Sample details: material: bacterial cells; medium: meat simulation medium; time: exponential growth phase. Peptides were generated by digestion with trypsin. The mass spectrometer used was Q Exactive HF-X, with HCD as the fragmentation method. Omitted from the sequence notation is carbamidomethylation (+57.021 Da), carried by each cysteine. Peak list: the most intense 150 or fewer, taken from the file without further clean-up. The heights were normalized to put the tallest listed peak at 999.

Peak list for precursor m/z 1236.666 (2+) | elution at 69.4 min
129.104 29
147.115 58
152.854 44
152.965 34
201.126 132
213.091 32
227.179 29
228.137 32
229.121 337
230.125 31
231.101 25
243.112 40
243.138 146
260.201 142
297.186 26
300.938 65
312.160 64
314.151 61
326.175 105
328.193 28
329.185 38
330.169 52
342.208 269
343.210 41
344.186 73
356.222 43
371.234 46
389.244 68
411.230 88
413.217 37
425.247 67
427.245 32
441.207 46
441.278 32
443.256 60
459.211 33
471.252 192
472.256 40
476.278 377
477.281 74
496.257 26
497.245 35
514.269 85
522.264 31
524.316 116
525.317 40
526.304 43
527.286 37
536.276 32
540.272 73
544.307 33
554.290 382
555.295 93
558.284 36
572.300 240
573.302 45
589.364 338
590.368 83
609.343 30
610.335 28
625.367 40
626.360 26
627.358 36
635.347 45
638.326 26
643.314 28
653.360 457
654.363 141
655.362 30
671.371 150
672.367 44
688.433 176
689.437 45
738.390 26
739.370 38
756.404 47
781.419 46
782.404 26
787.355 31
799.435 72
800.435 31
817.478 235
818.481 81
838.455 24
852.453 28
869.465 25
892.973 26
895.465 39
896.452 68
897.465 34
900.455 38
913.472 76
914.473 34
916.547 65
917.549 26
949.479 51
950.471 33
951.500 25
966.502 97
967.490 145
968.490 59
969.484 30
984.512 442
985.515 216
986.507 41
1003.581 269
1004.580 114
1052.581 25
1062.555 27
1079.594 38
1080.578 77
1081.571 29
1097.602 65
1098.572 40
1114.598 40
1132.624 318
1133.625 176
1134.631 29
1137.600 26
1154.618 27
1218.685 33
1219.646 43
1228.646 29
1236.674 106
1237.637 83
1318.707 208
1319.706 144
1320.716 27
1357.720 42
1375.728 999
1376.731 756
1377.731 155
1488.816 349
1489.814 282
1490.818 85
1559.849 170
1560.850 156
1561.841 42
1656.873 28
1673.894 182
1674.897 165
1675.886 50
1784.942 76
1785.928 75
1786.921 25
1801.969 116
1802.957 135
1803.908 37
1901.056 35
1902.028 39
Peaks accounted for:
| m/z | ion |
|---|---|
| 1375.728 | y12 |
| 1376.731 | y12+i |
| 653.360 | b6-H2O |
| 984.512 | b9 |
| 554.290 | b5-H2O |
| 476.278 | y4 |
| 1488.816 | y13 |
| 589.364 | y5 |
| 229.121 | b2 |
| 1132.624 | y10 |
| 1489.814 | y13+i |
| 342.208 | b3 |
| 1003.581 | y9 |
| 572.300 | b5 |
| 817.478 | y7 |
| 985.515 | b9+i |
| 1318.707 | y11 |
| 471.252 | b4 |
| 1673.894 | y15 |
| 688.433 | y6 |
| 1133.625 | y10+i |
| 1559.849 | y14 |
| 1674.897 | y15+i |
| 1560.850 | y14+i |
| 1377.731 | y12+2i |
| 671.371 | b6 |
| 243.138 | internal LE |
| 967.490 | b9-NH3 |
| 1319.706 | y11+i |
| 260.201 | y2 |
| 654.363 | b6-H2O+i |
| 201.126 | a2 |
| 1801.969 | y16 |
| 1004.580 | y9+i |
| 326.175 | internal LET-H2O |
| 966.502 | b9-H2O |
| 555.295 | b5-H2O+i |
| 1490.818 | y13+2i |
| 590.368 | y5+i |
| 818.481 | y7+i |
| 1080.578 | b10-NH3 |
| 913.472 | b8 |
| 1784.942 | y16-NH3 |
| 477.281 | y4+i |
| 344.186 | internal LET |
| 799.435 | b7 |
| 389.244 | y3 |
| 896.452 | b8-NH3 |
| 1097.602 | b10 |
| 916.547 | y8 |
| 312.160 | internal ETV-H2O |
| 314.151 | internal QNA |
| 443.256 | a4 |
| 968.490 | b9-NH3+i |
| 147.115 | y1 |
| 330.169 | internal ETV |
| 1675.886 | y15+2i |
| 781.419 | b7-H2O |
| 371.234 | y3-H2O |
| 573.302 | b5+i |
| 689.437 | y6+i |
| 356.222 | internal LLE |
| 1357.720 | y12-H2O |
| 1561.841 | y14+2i |
| 343.210 | b3+i |
| 243.112 | internal QN |
| 472.256 | b4+i |
| 895.465 | b8-H2O |
| 1079.594 | b10-H2O |
| 329.185 | internal TVQ |
| 413.217 | internal VQNA |
| 914.473 | b8+i |
| 544.307 | a5 |
| 441.278 | internal VEVL |
| 213.091 | internal ET-H2O |
| 228.137 | internal VQ |
| 230.125 | b2+i |
| 800.435 | b7+i |
| 655.362 | b6-H2O+2i |
| 129.104 | y1-H2O |
| 1134.631 | y10+2i |
| 227.179 | internal LL |
| 328.193 | internal VEV |
| 1656.873 | y15-NH3 |
| 1320.716 | y11+2i |
| 1154.618 | b11 |
| 917.549 | y8+i |
| 782.404 | b7-NH3 |
| 892.973 | y16-NH3(2+) |
| 1137.600 | b11-NH3 |
| 231.101 | internal ET |
Best match: DLLETVQNAIGWESVEVLSELK
Est. probability: 99%
Chemical formula: C110H178N26O38
Intensity explained: 82%
Bond coverage: 20 of 21
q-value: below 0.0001
From protein: Isoleucine--tRNA ligase (ileS, A0AAW8R899)
Position in protein: 266-287
Observed mass: 2471.317 Da
Stretches of unproven order: D1-L2